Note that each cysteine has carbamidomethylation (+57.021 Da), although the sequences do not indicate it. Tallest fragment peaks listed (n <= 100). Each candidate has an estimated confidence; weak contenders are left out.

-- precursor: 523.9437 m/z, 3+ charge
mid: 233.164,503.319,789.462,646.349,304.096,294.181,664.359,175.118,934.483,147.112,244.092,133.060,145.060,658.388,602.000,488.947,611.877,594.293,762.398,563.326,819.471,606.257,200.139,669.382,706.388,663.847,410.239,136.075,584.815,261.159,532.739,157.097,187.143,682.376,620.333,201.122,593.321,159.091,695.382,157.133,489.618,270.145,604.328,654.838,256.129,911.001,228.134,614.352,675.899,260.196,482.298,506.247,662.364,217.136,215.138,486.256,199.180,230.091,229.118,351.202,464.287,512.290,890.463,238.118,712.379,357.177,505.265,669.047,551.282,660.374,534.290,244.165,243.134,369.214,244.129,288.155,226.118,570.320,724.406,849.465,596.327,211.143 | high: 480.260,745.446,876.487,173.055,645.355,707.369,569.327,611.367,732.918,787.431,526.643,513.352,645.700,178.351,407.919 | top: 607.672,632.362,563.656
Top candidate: (+43.01)-ISSATAFTHVLHSR
Confidence in the match: 0.40
Alternative assignments: none found
Neutral mass: 1568.809 Da
Assignments: 157.097 -> b1, 175.118 -> y1, 226.118 -> b2-18, 244.129 -> b2, 512.290 -> y4, 534.290 -> y9^2+, 584.815 -> y10^2+, 611.367 -> y5, 620.333 -> y11^2+, 654.838 -> b12^2+, 663.847 -> y12^2+, 707.369 -> y13^2+, 849.465 -> y7

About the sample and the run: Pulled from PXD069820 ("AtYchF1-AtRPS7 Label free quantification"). The sample is from Arabidopsis thaliana. Label-free proteomics of Arabidopsis seedlings overexpressing AtYchF1 or AtRPS7 in their respective knockdown mutant backgrounds. Lines expressing interaction-deficient mutant forms are included to assess the functional significance of the YchF1–RPS7 interaction, with Columbia wild type as a control. Experimental condition: material: whole seedlings; time: 11 days old. The proteins underwent trypsin digestion. Note that the data were acquired on Orbitrap Fusion Lumos with HCD fragmentation.